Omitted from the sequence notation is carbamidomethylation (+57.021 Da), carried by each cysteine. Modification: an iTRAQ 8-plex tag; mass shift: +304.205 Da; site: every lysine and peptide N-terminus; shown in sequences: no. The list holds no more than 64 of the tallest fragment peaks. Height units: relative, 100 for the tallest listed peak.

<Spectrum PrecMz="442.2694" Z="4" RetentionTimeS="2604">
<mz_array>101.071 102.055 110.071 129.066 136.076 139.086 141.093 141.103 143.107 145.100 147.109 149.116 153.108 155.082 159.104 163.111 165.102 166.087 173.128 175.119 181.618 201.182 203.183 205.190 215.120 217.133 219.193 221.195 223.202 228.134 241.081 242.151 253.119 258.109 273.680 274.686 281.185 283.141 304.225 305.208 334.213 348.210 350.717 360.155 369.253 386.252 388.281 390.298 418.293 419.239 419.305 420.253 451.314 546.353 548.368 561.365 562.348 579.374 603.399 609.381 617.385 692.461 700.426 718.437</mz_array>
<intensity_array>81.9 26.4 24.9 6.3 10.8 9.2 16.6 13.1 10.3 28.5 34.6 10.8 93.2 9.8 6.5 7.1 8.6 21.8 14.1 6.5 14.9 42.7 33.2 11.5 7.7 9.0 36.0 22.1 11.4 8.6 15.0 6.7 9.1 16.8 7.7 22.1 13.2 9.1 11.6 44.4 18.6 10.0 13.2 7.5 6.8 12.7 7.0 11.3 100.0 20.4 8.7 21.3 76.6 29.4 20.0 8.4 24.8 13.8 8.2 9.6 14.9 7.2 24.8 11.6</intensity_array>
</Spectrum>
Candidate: LQATVQELQK
Estimated confidence: secure
Other contenders: n/a
Modifications: only the fixed ones
Elemental formula: C64[13C]14H136N20[15N]2O23
Explained intensity: 37%
Bond coverage: 7 of 9
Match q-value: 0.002
Observed mass: 1765.048 Da
Annotated peaks: {"imm Q": 101.071, "imm E": 102.055, "intact tag": 305.208, "a1": 390.298, "b1": 418.293, "y1": 451.314, "b2": 546.353, "y2-H2O": 561.365, "y2-NH3": 562.348, "y2": 579.374, "b3": 617.385, "y3": 692.461, "b4-H2O": 700.426, "b4": 718.437}

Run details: The material is from Capra hircus. The sample: strain: Anhui white goat; material: ovary; itraq mix: prepubertal and pubertal ovaries. Digest: trypsin. The data come from Q Exactive HF.